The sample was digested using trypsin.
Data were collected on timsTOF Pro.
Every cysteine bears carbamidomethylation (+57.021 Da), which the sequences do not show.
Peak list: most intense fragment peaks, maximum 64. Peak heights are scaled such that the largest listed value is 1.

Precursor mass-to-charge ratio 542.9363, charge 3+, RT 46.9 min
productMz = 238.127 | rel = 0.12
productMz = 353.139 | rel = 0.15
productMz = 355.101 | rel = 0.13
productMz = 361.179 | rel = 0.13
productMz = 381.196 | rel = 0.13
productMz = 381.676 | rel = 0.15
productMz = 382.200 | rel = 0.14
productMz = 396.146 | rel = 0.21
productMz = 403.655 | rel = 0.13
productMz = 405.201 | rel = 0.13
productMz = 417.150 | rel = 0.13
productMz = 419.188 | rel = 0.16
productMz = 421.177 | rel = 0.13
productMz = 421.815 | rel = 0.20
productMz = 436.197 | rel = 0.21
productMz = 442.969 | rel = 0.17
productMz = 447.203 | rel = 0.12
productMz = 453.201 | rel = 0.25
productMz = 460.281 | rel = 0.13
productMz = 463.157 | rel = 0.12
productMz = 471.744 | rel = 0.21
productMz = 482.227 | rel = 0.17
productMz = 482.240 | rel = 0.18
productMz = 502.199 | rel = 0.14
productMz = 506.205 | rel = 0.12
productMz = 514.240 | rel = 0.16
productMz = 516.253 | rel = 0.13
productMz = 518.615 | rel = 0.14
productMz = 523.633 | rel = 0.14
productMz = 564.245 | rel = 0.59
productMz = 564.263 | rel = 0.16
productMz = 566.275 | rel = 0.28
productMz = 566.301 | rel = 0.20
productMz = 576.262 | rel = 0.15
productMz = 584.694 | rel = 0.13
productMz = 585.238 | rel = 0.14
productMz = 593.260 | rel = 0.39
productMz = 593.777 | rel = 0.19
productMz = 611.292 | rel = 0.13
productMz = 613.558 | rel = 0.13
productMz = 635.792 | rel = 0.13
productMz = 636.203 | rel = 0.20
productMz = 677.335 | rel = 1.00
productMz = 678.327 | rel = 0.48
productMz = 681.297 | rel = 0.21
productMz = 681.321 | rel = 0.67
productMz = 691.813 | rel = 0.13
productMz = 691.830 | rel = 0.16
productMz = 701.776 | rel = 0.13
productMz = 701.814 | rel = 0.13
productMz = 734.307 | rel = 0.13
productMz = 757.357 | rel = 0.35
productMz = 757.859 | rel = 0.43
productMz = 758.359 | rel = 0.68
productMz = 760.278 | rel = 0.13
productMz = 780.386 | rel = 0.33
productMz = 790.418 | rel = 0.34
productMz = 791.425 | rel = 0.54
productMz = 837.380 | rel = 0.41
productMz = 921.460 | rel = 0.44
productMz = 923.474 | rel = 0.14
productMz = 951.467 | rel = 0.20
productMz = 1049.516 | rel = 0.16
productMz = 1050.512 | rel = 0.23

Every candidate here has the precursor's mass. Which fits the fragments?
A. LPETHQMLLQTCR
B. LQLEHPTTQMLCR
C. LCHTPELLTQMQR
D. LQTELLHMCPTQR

Answer: A, LPETHQMLLQTCR.

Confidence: 0.99
Assigned peaks: b7(2+) 419.188, y3 436.197, y8-H2O(2+) 516.253, y4 564.263, internal-PETHQ 593.260, y10-NH3(2+) 635.792, y5 677.335, y12(2+) 757.357, y12(2+) M+1 757.859, y12(2+) M+2 758.359, y6 790.418, b7 837.380, y7 921.460, y8 1049.516